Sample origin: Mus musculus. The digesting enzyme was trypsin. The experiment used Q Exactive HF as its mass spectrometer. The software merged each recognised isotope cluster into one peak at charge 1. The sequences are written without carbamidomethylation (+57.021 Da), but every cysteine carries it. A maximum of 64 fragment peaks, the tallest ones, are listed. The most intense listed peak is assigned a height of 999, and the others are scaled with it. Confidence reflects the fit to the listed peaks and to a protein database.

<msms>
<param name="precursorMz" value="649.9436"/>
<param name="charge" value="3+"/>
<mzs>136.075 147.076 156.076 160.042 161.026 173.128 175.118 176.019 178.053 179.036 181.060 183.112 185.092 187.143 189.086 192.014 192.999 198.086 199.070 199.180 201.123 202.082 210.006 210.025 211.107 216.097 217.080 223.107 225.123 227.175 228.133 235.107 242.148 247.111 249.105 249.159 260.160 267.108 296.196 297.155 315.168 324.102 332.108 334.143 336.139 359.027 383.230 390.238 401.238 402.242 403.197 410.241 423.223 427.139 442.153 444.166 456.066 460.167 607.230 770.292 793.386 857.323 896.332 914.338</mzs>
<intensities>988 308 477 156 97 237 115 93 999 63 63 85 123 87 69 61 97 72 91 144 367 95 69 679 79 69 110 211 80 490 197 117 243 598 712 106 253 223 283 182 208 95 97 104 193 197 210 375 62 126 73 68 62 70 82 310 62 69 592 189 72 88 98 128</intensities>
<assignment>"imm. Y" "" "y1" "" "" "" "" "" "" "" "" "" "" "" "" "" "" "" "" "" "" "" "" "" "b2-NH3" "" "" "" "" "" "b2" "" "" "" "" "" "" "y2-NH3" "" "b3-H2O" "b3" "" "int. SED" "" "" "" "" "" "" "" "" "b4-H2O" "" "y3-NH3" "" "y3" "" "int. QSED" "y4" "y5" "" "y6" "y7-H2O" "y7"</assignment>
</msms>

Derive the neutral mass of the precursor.
1946.809 Da, found by subtracting 1.00728 from the m/z and multiplying the difference by 3.

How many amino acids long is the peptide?
Number of residues: 16.

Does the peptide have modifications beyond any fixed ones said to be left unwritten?
No.

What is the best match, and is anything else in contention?
1) INSLQSEDFGSYYCQH [0.99]